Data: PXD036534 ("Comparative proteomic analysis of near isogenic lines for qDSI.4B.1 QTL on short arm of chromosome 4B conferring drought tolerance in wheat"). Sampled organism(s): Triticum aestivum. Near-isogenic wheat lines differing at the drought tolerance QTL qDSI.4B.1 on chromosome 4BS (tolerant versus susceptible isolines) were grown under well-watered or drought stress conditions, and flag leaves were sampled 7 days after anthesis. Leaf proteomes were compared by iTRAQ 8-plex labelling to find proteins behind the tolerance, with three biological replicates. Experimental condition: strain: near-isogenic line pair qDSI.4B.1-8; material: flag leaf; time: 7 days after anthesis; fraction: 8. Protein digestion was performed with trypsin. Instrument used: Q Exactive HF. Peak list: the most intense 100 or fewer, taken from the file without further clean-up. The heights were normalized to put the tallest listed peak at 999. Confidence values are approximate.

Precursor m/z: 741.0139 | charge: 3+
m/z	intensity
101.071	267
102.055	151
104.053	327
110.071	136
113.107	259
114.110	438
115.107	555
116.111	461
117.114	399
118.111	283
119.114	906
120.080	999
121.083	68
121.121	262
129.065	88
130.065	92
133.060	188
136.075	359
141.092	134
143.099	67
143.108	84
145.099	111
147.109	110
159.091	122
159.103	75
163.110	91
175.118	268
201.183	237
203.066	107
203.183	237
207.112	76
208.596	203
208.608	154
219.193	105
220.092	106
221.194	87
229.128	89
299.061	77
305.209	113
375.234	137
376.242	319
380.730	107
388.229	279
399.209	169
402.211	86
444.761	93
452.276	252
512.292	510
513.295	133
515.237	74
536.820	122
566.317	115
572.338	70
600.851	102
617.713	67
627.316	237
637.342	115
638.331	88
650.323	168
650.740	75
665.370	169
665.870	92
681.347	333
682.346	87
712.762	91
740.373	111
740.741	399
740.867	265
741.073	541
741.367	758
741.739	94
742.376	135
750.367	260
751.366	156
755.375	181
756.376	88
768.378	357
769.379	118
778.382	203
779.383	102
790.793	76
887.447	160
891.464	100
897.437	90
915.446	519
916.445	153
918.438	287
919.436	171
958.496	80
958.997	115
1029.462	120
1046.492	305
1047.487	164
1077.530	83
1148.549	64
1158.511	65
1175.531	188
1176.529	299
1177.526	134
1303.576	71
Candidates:
1) [iTRAQ8plex]-FNDSFMEQYQDHSRL - 0.99
Modifications: an iTRAQ 8-plex tag on the N-terminus
Elemental formula: C90[13C]7H141N26[15N]O31S
Intensity explained: 51%
Backbone bonds with an ion: 12 of 14
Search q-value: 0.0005
Protein: Alanine aminotransferase 2 (LOC123188854, W5AUD8)
Protein's organism: Triticum aestivum
Measured neutral mass: 2220.020 Da
Explained peaks: 101.071 = imm. Q; 102.055 = imm. E; 104.053 = imm. M; 110.071 = imm. H; 113.107 = reporter ion; 114.110 = reporter ion; 115.107 = reporter ion; 116.111 = reporter ion; 117.114 = reporter ion; 118.111 = reporter ion; 119.114 = reporter ion; 121.121 = reporter ion; 136.075 = imm. Y; 305.209 = tag ion; 375.234 = y3; 452.276 = b1; 512.292 = y4; 513.295 = y4 13C; 515.237 = y8-NH3^2; 566.317 = b2; 627.316 = y5; 681.347 = b3; 682.346 = b3 13C; 750.367 = b4-H2O; 751.366 = b4-H2O 13C; 755.375 = y6; 756.376 = y6 13C; 768.378 = b4; 769.379 = b4 13C; 887.447 = a5; 897.437 = b5-H2O; 915.446 = b5; 916.445 = b5 13C; 918.438 = y7; 919.436 = y7 13C; 1029.462 = b6-NH3; 1046.492 = b6; 1047.487 = b6 13C; 1158.511 = b7-NH3; 1175.531 = b7; 1303.576 = b8